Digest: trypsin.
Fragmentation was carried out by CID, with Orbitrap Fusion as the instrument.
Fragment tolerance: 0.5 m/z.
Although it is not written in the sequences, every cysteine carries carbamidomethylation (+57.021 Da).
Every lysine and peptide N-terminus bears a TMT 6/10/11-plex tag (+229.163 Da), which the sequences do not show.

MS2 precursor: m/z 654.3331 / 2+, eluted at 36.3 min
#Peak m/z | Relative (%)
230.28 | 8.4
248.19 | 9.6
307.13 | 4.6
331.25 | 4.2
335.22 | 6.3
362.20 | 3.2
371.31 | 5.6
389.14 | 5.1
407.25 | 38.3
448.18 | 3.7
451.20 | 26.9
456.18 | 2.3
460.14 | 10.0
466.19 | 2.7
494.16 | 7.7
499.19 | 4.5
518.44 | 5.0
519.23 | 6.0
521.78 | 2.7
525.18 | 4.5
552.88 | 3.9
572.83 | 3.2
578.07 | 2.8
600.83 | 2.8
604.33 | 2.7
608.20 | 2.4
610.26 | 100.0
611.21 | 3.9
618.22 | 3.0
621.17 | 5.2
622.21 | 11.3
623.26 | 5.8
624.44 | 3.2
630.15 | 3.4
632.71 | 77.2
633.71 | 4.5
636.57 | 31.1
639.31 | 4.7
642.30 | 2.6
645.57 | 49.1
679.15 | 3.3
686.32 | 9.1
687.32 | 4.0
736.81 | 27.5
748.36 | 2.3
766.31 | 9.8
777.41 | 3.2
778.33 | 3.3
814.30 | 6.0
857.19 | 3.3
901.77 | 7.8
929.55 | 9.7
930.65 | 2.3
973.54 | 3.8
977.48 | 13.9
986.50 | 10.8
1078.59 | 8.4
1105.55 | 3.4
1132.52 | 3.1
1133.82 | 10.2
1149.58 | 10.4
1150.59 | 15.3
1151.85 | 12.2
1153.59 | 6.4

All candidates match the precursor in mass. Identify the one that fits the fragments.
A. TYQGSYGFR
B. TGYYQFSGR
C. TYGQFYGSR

The answer is A, TYQGSYGFR.

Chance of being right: 0.99
Peaks accounted for:
mz,ion
331.25,b_1
362.20,y_3-17
466.19,a_2
494.16,b_2
525.18,y_4-17
604.33,b_3-18
622.21,b_3
623.26,b_3 isotope
645.57,precursor-18(2+)
686.32,y_6
687.32,y_6 isotope
748.36,b_5-18
766.31,b_5
814.30,y_7
929.55,b_6
930.65,b_6 isotope
977.48,y_8
986.50,b_7
1105.55,a_8